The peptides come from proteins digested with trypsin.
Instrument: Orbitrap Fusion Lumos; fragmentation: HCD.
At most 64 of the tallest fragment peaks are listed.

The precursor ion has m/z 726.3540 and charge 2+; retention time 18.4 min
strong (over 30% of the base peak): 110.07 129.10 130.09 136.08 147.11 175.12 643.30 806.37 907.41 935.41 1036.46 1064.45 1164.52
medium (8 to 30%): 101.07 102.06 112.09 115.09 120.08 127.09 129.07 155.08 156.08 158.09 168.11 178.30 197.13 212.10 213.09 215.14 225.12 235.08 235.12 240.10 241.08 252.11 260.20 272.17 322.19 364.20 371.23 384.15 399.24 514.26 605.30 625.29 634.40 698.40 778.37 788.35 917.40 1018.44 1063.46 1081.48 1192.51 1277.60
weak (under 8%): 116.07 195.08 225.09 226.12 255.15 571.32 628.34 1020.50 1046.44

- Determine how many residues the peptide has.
  It has 11 residues.

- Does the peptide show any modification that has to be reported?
  No.

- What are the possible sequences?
  ELREDYEEQLK (very strong)

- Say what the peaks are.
  101.07 imm. Q, 102.06 a_1, 112.09 imm. R-NH3, 129.10 y_1-H2O, 130.09 y_1-NH3, 136.08 imm. Y, 147.11 y_1, 215.14 a_2, 225.12 b_2-H2O, 260.20 y_2, 371.23 y_3-NH3, 399.24 b_3, 514.26 int LRED, 625.29 b_5-H2O, 643.30 b_5, 778.37 a_6, 788.35 b_6-H2O, 806.37 b_6, 907.41 a_7, 917.40 b_7-H2O, 935.41 b_7, 1036.46 a_8, 1046.44 b_8-H2O, 1064.45 b_8, 1164.52 a_9, 1192.51 b_9

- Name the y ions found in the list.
  y1 and y2.

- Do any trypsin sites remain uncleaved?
  The number of missed sites is 1: after R3.